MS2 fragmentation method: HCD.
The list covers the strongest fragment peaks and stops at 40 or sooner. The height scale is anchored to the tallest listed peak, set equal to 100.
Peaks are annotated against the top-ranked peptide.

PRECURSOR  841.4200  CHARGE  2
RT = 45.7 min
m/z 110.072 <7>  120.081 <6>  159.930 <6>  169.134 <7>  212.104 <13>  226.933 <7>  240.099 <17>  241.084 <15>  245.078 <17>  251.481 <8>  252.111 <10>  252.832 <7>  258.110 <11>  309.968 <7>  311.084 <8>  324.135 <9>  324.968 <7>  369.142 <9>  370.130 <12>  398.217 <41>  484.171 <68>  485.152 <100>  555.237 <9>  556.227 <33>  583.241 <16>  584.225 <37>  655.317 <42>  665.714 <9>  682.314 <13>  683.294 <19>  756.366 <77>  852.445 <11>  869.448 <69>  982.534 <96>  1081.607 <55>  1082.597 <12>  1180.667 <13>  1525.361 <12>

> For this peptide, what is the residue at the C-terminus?
K, that is, lysine.

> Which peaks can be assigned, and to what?
m/z 398.217: y3 +HNK
m/z 655.317: y6 +AGE
m/z 756.366: y7 +T
m/z 869.448: y8 +L
m/z 982.534: y9 +L
m/z 1081.607: y10 +V
m/z 1180.667: y11 +V
m/z 258.110: b2 +QE
m/z 240.099: b2-H2O
m/z 241.084: b2-NH3
m/z 369.142: b3-H2O
m/z 370.130: b3-NH3
m/z 484.171: b4-H2O
m/z 485.152: b4-NH3
m/z 583.241: b5-H2O
m/z 584.225: b5-NH3
m/z 682.314: b6-H2O
m/z 683.294: b6-NH3
m/z 245.078: int. ED
m/z 252.111: int. HN
m/z 110.072: imm. H

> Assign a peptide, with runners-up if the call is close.
QEEDVVLLTAGEHNK, strong

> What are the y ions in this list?
y3, y6, y7, y8, y9, y10 and y11.